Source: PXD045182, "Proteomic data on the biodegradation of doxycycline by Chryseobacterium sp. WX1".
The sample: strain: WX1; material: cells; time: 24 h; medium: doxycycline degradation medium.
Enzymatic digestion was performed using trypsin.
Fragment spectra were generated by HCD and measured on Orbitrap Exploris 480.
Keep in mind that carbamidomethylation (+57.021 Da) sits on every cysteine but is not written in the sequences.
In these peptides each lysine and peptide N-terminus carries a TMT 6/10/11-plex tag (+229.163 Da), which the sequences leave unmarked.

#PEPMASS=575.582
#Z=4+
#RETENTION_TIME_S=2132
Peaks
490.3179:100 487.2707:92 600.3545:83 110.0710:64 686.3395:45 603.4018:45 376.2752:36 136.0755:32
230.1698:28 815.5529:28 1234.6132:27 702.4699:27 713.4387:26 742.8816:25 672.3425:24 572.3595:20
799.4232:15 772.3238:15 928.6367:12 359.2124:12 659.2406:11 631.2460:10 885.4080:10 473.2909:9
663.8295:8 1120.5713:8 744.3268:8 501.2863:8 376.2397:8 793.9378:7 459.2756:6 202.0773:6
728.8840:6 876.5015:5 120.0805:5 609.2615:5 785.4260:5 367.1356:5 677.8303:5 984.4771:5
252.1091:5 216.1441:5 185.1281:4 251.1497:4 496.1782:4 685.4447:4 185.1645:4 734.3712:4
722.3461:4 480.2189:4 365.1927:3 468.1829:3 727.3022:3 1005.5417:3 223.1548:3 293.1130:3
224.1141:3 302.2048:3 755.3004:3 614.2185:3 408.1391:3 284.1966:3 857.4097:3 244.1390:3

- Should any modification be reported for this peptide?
  None to report.

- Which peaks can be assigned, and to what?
  376.2752 (y_1) | 490.3179 (y_2) | 603.4018 (y_3) | 302.2048 (y_3++) | 702.4699 (y_4) | 815.5529 (y_5) | 928.6367 (y_6) | 793.9378 (y_11++) | 359.2124 (b_1) | 487.2707 (b_2) | 600.3545 (b_3) | 713.4387 (b_4) | 876.5015 (b_5) | 1005.5417 (b_6) | 1120.5713 (b_7) | 1234.6132 (b_8) | 686.3395 (b_9++) | 742.8816 (b_10++) | 799.4232 (b_11++) | 473.2909 (y_2-NH3) | 685.4447 (y_4-NH3) | 785.4260 (y_11-NH3++) | 677.8303 (b_9-NH3++) | 734.3712 (b_10-NH3++) | 459.2756 (a_2) | 572.3595 (a_3) | 223.1548 (internal-HL-CO) | 224.1141 (internal-NH-CO) | 251.1497 (internal-HL) | 252.1091 (internal-NH) | 293.1130 (internal-YE) | 365.1927 (internal-NHL) | 367.1356 (internal-DNH) | 408.1391 (internal-YED) | 480.2189 (internal-DNHL) | 496.1782 (internal-EDNH) | 110.0710 (Imm-H) | 136.0755 (Imm-Y) | 230.1698 (whole tag)

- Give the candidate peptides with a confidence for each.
  EQIIYEDNHLLVINK, very strong, 99%

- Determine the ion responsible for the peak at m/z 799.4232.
  mz=799.4232; ion=b_11++; description=the first 11 residues (EQIIYEDNHLL), charge 2+

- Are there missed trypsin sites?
  No, none.

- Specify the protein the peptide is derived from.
  RluA family pseudouridine synthase (EU348_13215, A0A411DNY7, Chryseobacterium indologenes), residues 3 to 17.

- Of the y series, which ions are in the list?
  y1, y2, y3, y4, y5, y6 and y11.